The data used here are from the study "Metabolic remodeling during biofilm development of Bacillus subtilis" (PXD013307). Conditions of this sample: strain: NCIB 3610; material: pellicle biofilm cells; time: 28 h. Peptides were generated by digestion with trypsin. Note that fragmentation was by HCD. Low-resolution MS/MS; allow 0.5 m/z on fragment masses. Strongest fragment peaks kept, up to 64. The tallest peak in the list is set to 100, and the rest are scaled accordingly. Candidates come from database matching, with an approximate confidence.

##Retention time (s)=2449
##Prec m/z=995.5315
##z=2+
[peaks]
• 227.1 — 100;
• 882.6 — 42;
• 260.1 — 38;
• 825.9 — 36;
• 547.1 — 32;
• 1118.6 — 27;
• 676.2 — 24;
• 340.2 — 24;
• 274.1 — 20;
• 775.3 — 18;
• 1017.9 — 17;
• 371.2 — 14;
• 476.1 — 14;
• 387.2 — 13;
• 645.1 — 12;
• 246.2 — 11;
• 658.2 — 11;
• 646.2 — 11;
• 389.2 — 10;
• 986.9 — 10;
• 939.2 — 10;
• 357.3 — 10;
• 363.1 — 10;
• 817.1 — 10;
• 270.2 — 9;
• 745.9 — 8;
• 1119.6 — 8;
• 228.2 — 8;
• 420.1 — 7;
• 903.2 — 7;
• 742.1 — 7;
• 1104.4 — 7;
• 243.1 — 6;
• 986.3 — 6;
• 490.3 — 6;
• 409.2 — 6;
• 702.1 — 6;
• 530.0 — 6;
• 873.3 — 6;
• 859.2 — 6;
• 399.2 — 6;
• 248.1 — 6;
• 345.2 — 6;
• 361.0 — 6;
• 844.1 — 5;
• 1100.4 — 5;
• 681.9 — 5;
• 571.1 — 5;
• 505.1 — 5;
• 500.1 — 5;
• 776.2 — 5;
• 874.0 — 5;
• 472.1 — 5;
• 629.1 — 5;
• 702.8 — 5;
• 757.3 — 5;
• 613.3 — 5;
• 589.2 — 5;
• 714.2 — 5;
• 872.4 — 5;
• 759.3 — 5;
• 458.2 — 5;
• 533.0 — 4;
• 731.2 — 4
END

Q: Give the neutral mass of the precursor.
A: The calculation (m/z − 1.00728) × 2 returns 1989.048 Da.

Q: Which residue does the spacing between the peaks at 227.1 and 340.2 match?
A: Here the gap is 113.1, a match for leucine or isoleucine (L/I) with its residue mass of 113.1.

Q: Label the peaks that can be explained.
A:
* 260.1 = y2 +LK
* 389.2 = y3 +E
* 490.3 = y4 +T
* 547.1 = y5 +G
* 676.2 = y6 +E
* 775.3 = y7 +V
* 1118.6 = y10 +TNK
* 645.1 = y12++ +GL
* 745.9 = y14++ +SD
* 825.9 = y15++ +C(cam)
* 882.6 = y16++ +L
* 939.2 = y17++ +L
* 227.1 = b2 +LL
* 340.2 = b3 +L
* 759.3 = b7
* 872.4 = b8 +L
* 243.1 = y2-NH3
* 371.2 = y3-H2O
* 658.2 = y6-H2O
* 757.3 = y7-H2O
* 1100.4 = y10-H2O
* 731.2 = a7
* 776.2 = y7 isotope
* 1119.6 = y10 isotope

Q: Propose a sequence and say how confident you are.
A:
- LLLC(cam)SDGLTNKVEGTELK | 0.99